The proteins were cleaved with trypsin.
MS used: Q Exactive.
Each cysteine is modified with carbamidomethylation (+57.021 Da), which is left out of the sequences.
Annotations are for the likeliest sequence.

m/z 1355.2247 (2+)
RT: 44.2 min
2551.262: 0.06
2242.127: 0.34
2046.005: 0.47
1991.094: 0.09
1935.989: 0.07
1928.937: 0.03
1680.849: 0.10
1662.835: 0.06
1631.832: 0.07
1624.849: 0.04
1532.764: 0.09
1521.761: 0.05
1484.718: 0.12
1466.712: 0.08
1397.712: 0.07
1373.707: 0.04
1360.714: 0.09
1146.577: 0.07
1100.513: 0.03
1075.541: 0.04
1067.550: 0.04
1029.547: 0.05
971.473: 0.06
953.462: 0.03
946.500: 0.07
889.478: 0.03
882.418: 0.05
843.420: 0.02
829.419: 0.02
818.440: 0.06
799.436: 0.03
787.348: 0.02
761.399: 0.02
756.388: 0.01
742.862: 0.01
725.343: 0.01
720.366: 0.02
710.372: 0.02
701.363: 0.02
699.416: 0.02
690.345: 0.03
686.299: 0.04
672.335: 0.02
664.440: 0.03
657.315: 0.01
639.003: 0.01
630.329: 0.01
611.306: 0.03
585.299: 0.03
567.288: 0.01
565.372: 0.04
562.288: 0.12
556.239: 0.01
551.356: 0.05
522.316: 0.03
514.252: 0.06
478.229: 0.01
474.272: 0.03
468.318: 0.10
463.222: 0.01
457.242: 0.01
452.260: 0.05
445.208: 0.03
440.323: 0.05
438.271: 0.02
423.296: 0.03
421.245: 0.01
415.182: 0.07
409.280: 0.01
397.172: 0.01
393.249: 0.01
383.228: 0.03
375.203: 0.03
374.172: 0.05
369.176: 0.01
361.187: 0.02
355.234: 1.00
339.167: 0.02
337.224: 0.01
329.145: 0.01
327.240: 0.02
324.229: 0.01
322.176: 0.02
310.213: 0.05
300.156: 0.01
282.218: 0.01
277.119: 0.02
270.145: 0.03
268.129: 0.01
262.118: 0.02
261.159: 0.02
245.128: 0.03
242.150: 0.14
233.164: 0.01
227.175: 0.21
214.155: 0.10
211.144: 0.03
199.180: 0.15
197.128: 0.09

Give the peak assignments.
| m/z | ion |
|---|---|
| 197.128 | PV internal |
| 199.180 | a2 |
| 211.144 | IP internal |
| 214.155 | IQ-CO internal |
| 227.175 | b2 |
| 242.150 | IQ internal |
| 245.128 | PF internal |
| 277.119 | FE internal |
| 300.156 | y3-H2O |
| 310.213 | IPV internal |
| 327.240 | a3 |
| 329.145 | AEGA internal |
| 337.224 | b3-H2O |
| 355.234 | b3 |
| 374.172 | PFE internal |
| 415.182 | PSTE internal |
| 438.271 | QIPV internal |
| 440.323 | a4 |
| 445.208 | PFEA internal |
| 468.318 | b4 |
| 514.252 | PSTEV internal |
| 562.288 | y5 |
| 565.372 | b5 |
| 611.306 | PVPSTE internal |
| 664.440 | b6 |
| 672.335 | y6-H2O |
| 690.345 | y6 |
| 818.440 | y7 |
| 889.478 | y8 |
| 946.500 | y9 |
| 1075.541 | y10 |
| 1146.577 | y11 |
| 1360.714 | y13 |
| 1532.764 | y15 |
| 1631.832 | y16 |
| 2046.005 | y20 |
| 2242.127 | y22 |

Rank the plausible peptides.
1. IIQIPVPSTEVGDTLAEGAKQPFEAV (0.99)

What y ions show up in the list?
y5, y6, y7, y8, y9, y10, y11, y13, y15, y16, y20 and y22.

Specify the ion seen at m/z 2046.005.
The signal at m/z 2046.005 is annotated y20: the last 20 residues (PSTEVGDTLAEGAKQPFEAV), charge 1+.

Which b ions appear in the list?
b2, b3, b4, b5 and b6.